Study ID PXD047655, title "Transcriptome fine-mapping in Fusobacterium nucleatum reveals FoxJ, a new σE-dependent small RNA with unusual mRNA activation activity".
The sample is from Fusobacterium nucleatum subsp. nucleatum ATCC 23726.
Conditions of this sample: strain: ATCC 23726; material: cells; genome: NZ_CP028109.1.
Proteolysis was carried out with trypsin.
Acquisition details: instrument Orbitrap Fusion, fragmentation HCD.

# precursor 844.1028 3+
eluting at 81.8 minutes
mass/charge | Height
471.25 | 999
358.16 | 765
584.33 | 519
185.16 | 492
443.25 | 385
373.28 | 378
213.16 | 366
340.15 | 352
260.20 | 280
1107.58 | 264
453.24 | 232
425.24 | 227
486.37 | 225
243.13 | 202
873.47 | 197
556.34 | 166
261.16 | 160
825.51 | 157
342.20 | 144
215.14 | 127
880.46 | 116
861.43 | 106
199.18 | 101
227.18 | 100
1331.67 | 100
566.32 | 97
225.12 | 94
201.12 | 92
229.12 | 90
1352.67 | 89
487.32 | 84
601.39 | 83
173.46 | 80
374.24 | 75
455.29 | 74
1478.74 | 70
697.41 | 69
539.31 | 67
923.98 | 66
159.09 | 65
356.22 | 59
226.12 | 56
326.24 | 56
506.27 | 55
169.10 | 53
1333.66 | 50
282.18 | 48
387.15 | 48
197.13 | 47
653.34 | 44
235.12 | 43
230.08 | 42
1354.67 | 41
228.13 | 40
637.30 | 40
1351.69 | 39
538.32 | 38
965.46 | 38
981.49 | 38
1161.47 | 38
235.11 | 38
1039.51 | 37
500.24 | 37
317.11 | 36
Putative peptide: VILENDSPAIFSHPHPSSDILNK (prob. 0.99)
Modifications: none; Formula: C113H176N30O36; Theoretical neutral mass: 2529.2864 Da; Precursor mass error: +0.1 ppm; Matched intensity: 27%; Protein: ABC transporter, substrate-binding protein, family 5 (oppA2, D5RBS0); Species: Fusobacterium nucleatum
What each peak is: 185.16 [a2], 213.16 [b2], 261.16 [y2], 282.18 [int. PAI], 317.11 [int. NDS], 326.24 [b3], 342.20 [int. DIL], 356.22 [int. ILE], 374.24 [y3], 387.15 [int. PSSD], 455.29 [b4], 487.32 [y4], 500.24 [int. PSSDI], 653.34 [int. PAIFSH], 873.47 [y8], 880.46 [y16(2+)], 923.98 [y17(2+)], 981.49 [y18(2+)], 1107.58 [y10], 1331.67 [y12], 1478.74 [y13]